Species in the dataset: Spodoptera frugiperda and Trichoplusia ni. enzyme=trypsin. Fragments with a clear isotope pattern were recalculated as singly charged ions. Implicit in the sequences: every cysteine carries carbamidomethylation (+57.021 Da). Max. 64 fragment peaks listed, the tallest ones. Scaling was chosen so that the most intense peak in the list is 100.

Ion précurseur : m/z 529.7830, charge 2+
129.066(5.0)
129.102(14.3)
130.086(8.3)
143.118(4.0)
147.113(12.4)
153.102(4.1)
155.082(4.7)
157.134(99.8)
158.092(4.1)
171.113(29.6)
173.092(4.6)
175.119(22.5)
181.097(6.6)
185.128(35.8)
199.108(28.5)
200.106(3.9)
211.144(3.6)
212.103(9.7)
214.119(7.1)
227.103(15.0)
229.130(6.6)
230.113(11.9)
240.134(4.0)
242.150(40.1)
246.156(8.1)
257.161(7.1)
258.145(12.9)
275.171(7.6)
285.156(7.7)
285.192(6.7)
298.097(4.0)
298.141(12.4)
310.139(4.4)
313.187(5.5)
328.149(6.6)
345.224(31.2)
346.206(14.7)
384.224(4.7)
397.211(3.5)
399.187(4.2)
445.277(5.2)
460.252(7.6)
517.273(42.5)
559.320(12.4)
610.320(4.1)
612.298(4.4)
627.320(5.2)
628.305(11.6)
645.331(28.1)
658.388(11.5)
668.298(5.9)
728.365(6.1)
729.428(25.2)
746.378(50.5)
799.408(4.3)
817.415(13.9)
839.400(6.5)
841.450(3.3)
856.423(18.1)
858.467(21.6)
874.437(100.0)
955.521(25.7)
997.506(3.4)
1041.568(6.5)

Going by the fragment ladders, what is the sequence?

Precursor m/z 529.7830, charge 2+, neutral mass 1057.551 Da.

Here is the y series, read from the C-terminus and starting from water plus a proton (19.018):
y1 175.119: +156.101 = R
y2 246.156: +71.037 = A
y3 345.224: +99.068 = V
y4 460.252: +115.028 = D
y5 517.273: +57.021 = G
y6 645.331: +128.058 = Q
y7 746.378: +101.047 = T
y8 817.415: +71.037 = A
y9 874.437: +57.022 = G
The whole peptide (MH+) lies 184.12 above the last y ion, matching maybe A + L/I; order not shown

The b ions, taken from the N-terminus, build up from a proton (1.007):
b2 185.128: +184.121 = maybe A + L/I; order not shown
b3 242.150: +57.022 = G
b4 313.187: +71.037 = A

Result: <184.121>GATQGDVAR, incomplete where a mass is shown.

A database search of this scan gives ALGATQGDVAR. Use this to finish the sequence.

184.121 = AL (calculated 184.121)
Peptide mass: 1057.552 Da (calculated).

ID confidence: very strong
Fragment ions:
y1 175.119
y2 246.156
y3 345.224
y4 460.252
y5 517.273
y6 645.331
y7 746.378
y8 817.415
y9 874.437
b2 185.128
b3 242.150
b4 313.187
y1-NH3 158.092
y2-NH3 229.130
y6-H2O 627.320
y6-NH3 628.305
y7-H2O 728.365
y8-H2O 799.408
y9-H2O 856.423
a2 157.134
a4 285.192
int(GA) 129.066
int(LG-CO) 143.118
int(AT-H2O) 155.082
int(LG) 171.113
int(AT) 173.092
int(TQ-H2O) 212.103
int(TQ) 230.113